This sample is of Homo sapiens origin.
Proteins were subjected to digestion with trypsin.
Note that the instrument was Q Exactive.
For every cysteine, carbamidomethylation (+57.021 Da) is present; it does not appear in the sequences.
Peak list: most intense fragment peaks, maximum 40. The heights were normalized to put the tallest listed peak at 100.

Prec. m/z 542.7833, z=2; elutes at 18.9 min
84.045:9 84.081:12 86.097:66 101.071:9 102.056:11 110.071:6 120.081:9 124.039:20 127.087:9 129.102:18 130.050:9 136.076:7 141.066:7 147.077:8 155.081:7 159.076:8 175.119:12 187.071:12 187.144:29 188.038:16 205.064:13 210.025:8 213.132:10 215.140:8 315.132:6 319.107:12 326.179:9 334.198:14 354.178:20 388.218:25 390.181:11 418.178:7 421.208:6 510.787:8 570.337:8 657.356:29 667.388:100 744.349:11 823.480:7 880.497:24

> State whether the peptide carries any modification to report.
Yes; oxidation on M2.

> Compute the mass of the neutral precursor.
Taking the proton mass 1.00728 off the m/z and then multiplying by 2 gives 1083.552 Da.

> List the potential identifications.
1. GM(ox)GGVPGALGPR	confident

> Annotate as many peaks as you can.
175.119 = y1 | 570.337 = y6 | 667.388 = y7 | 334.198 = y7^2 | 823.480 = y9 | 880.497 = y10 | 205.064 = b2 | 319.107 = b4 | 418.178 = b5 | 141.066 = b2-CH4SO | 354.178 = b5-CH4SO | 390.181 = a5 | 510.787 = prec-CH4SO^2 | 127.087 = int. PG-CO | 155.081 = int. PG | 86.097 = L/I immonium

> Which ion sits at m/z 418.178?
The peak at m/z 418.178 is assigned to b5, which represents the first 5 residues (GMGGV), charge 1+.